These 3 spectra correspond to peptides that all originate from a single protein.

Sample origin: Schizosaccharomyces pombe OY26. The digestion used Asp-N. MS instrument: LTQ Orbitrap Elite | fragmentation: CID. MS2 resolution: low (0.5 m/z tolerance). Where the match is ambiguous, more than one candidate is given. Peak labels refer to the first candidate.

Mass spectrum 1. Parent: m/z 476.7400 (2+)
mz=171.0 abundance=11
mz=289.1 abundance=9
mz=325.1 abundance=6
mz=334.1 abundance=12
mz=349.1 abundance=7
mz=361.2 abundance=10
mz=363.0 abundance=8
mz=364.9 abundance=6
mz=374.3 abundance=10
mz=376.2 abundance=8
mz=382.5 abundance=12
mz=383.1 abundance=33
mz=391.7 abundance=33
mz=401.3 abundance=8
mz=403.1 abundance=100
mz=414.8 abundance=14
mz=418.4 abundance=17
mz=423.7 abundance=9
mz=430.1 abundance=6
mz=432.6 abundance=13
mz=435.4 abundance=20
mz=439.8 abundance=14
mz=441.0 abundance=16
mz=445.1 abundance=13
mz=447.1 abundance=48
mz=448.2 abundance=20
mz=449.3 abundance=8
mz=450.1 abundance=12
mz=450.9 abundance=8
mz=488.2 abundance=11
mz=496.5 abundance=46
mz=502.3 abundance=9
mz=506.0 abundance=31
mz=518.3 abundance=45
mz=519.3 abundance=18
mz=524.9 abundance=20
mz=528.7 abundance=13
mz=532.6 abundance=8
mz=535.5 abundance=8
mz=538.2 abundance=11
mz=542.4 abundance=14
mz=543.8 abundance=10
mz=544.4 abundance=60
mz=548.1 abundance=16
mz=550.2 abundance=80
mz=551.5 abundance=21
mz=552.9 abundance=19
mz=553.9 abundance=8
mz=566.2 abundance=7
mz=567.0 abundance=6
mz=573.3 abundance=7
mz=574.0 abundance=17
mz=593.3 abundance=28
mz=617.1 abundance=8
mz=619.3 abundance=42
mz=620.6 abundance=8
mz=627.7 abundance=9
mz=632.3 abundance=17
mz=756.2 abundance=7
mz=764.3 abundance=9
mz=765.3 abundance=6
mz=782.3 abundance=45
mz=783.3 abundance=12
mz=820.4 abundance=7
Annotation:
376.2	y3+ +KDN
447.1	y4+ +A
518.3	y5+ +A
619.3	y6+ +T
782.3	y7+ +Y
391.7	y7++
171.0	b2+ +VA
334.1	b3+ +Y
435.4	b4+ +T
506.0	b5+ +A
820.4	b8+ +AKD
430.1	y4-NH3+
764.3	y7-H2O+
488.2	b5-H2O+
448.2	y4+ M+1
519.3	y5+ M+1
783.3	y7+ M+1
ID: VAYTAAKDN
ID confidence: firm
Alternatives: nothing close

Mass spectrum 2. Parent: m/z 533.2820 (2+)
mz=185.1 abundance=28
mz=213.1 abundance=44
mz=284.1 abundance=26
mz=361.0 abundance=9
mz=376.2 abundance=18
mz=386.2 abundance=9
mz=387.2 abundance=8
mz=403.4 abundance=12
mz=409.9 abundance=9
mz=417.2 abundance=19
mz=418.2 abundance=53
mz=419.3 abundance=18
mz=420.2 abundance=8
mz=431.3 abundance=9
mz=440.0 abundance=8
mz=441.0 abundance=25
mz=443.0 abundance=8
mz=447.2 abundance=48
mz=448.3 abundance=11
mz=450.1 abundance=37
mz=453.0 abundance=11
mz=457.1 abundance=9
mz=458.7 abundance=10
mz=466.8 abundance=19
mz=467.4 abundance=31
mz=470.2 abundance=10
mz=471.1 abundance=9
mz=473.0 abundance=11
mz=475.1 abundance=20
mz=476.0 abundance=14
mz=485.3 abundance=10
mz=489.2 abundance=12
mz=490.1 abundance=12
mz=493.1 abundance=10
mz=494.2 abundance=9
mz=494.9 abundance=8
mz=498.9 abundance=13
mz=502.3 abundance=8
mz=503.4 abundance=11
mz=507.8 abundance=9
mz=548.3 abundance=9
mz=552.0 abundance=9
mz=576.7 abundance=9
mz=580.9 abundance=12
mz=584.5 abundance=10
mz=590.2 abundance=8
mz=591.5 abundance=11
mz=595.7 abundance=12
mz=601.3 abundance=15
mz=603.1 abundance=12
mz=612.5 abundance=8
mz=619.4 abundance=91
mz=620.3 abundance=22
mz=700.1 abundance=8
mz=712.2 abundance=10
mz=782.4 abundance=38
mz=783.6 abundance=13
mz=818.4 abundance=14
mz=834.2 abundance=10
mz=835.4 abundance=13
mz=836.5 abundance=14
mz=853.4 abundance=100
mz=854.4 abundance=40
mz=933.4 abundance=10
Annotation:
376.2	y3+ +KDN
782.4	y7+
853.4	y8+ +A
213.1	b2+ +LV
284.1	b3+ +A
548.3	b5+ +YT
818.4	b8+ +AAK
933.4	b9+ +D
467.4	b9++
835.4	y8-H2O+
418.2	y8-H2O++
185.1	a2+
447.2	y4+ or b4+
601.3	b6-H2O+ or y6-H2O+
619.4	y6+ or b6+
854.4	y8+ M+1
ID: LVAYTAAKDN
ID confidence: firm
Alternatives: nothing close

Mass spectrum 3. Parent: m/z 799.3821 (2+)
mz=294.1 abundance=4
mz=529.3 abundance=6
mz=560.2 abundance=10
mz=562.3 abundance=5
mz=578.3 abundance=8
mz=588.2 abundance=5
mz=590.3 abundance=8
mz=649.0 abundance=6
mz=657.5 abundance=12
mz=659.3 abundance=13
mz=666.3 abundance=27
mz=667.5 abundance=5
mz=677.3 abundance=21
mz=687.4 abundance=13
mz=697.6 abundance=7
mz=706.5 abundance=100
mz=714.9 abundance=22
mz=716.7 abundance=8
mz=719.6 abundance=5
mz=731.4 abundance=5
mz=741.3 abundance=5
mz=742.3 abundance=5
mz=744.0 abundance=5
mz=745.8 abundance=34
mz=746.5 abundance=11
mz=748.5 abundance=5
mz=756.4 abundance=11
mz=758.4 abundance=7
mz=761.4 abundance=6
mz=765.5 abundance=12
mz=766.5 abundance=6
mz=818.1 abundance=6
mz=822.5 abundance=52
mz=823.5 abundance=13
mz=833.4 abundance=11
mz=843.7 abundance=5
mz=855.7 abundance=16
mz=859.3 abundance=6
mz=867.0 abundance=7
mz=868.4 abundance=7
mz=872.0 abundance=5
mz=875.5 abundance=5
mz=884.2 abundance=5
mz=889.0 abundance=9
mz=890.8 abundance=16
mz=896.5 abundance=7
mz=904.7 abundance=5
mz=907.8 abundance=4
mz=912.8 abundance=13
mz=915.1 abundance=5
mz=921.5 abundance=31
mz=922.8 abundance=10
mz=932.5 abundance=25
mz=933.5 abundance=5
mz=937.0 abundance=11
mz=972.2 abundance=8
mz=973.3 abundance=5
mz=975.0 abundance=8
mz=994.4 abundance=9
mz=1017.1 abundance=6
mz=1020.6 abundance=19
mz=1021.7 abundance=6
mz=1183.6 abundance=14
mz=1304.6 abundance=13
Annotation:
294.1	y2+ +KF
666.3	y5+ +NEE
765.5	y6+ +V
822.5	y7+ +G
921.5	y8+ +V
1020.6	y9+ +V
1183.6	y10+ +Y
706.5	y12++ +PM
578.3	b5+
677.3	b6+ +V
833.4	b8+ +VG
932.5	b9+ +V
1304.6	b12+ +NEE
560.2	b5-H2O+
659.3	b6-H2O+
758.4	b7-H2O+
667.5	y5+ M+1
766.5	y6+ M+1
823.5	y7+ M+1
933.5	b9+ M+1
1021.7	y9+ M+1
ID: DAPMYVVGVNEEKF
ID confidence: firm
Alternatives: nothing close

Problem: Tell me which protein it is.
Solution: Glyceraldehyde-3-phosphate dehydrogenase 1 (tdh1, P78958).

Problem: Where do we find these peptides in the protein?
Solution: DAPMYVVGVNEEKF (127-140), LVAYTAAKDN (327-336), VAYTAAKDN (328-336).

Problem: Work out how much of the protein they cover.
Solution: 7% coverage, from 24 of 336 residues.